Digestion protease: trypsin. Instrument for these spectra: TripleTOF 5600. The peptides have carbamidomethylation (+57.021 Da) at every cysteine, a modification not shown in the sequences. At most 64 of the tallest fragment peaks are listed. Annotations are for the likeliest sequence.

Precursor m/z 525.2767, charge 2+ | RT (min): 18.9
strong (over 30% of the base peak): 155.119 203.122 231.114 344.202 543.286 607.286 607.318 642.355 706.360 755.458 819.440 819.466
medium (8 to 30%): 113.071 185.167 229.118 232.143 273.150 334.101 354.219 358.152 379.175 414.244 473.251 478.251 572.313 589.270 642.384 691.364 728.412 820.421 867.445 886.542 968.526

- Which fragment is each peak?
  232.143 is y2, 379.175 is y3, 478.251 is y4, 607.286 is y5, 706.360 is y6, 819.440 is y7, 231.114 is b2, 344.202 is b3, 572.313 is b5, 414.244 is y4-CH4SO, 589.270 is y5-H2O, 642.355 is y6-CH4SO, 203.122 is a2, 229.118 is int(VE)

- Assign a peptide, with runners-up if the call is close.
  VMLVEVM[+15.9949]GR
Reliability: high, 99%
Also possible: none